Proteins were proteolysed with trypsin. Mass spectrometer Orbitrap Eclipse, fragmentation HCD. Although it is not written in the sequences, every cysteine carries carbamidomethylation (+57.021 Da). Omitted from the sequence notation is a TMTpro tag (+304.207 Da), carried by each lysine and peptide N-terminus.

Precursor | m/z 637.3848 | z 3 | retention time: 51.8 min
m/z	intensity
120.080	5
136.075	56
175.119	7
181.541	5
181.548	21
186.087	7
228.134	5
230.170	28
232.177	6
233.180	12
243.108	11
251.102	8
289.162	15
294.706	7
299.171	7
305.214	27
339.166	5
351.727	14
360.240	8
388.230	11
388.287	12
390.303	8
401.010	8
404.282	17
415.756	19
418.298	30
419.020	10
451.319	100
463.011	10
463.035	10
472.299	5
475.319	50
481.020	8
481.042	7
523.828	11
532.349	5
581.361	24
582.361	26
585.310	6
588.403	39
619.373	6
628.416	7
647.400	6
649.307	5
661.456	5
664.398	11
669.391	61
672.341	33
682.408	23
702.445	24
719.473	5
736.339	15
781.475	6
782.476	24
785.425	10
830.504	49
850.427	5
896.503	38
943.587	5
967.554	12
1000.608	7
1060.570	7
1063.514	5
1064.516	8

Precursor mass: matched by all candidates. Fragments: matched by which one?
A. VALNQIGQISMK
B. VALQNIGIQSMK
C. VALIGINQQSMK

A

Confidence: high, 99%
Assigned peaks:
451.319	y1
582.361	y2
669.391	y3
782.476	y4
967.554	y6
404.282	b1
475.319	b2
588.403	b3
702.445	b4
830.504	b5
943.587	b6
1000.608	b7
299.171	internal ALN
305.214	tag ion